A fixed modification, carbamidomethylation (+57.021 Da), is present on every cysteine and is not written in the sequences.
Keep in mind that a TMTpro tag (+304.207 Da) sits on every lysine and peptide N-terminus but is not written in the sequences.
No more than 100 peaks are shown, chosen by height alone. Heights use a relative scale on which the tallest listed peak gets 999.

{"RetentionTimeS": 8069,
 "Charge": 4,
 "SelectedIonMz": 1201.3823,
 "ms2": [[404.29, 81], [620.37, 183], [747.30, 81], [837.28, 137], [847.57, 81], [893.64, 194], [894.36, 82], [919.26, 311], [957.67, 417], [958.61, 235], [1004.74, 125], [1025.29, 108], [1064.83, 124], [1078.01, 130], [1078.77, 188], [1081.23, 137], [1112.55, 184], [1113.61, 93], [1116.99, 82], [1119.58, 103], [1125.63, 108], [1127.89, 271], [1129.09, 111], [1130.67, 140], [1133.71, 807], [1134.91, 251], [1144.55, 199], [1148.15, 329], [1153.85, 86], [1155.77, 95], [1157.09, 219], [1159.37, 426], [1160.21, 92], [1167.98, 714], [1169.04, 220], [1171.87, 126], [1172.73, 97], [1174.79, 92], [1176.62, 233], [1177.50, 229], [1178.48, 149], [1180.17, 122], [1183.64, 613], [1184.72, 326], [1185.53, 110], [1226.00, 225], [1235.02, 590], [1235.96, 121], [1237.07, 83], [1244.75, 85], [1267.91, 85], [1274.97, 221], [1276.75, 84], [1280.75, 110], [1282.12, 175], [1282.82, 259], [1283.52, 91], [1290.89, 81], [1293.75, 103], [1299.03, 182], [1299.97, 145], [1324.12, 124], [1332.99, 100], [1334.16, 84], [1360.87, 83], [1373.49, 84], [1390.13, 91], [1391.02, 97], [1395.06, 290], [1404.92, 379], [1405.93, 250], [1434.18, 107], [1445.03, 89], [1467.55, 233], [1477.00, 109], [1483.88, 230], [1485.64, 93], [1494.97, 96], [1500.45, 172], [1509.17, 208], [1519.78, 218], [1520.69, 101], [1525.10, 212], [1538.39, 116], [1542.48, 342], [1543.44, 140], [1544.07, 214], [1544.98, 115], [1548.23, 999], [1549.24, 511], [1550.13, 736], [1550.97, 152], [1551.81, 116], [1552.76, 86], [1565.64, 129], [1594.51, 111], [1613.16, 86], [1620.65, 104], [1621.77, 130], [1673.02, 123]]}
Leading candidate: VTDLNSLELDKGN[Deamidated]FVVDQMCEIGKPEPLNEEEAR
Confidence in the match: 0.45
Could also be: VTDLNSLELDKGNFVVDQ[Deamidated]MCEIGKPEPLNEEEAR [0.30]; VTDLNSLELDKGNFVVDQMCEIGKPEPLNEEEAR with an M+1 precursor [0.15]
Organism: Homo sapiens
Identified fragments for the leading candidate:
747.30  y6
957.67  y8
1183.64  y10
1673.02  y12
837.28  y12 2+
1167.98  y17 2+
1274.97  y19 2+
1483.88  y23 2+
1133.71  y24 3+
404.29  b1
620.37  b3
847.57  b5
1176.62  b8
1404.92  b10
919.26  b11 2+
1078.77  b14 2+
1235.02  b17 2+
1445.03  b20 2+
1594.51  b23 2+
958.61  y8 M+1
1184.72  y10 M+1
1405.93  b10 M+1

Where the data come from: Biological source: Homo sapiens. Human cancer cells treated with alkynylated stereoprobes; labelled proteins enriched and analysed by multiplexed chemoproteomic LC-MS/MS on Orbitrap Fusion/Eclipse. The sample: strain: Ramos; material: cells. Peptides were generated by digestion with trypsin. Fragmentation by CID. Fragment tolerance: 0.5 m/z.